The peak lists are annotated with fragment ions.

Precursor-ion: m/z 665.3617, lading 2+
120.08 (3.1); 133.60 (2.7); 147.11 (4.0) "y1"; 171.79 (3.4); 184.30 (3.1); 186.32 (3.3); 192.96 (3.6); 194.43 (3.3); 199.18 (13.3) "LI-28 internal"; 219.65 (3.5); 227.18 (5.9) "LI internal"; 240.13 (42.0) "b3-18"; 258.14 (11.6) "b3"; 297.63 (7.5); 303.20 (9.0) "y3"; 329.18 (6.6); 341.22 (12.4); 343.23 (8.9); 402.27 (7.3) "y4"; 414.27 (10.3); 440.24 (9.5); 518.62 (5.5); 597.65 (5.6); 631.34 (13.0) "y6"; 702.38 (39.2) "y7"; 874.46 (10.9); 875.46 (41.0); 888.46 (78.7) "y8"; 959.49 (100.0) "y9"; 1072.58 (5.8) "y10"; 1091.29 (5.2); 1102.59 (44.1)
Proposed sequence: GSLIAWANDVGVK
Est. probability: 0.99
Other contenders: n/a
PTMs: none
Molecular formula: C60H96N16O18
Theoretical neutral mass: 1328.7089 Da
Mass error: -0.0 ppm
Intensity explained: 63%
Bonds covered: 8 of 12
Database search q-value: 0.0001
Measured neutral mass: 1328.709 Da

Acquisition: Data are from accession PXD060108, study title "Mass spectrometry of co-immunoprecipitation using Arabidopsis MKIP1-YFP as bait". This sample is of Arabidopsis thaliana origin. Sample details: strain: Col-0; extract: anti-YFP co-immunoprecipitate. The enzyme used for digestion was trypsin. MS instrument: Q Exactive. Note that fragments of known charge are reported as if singly charged.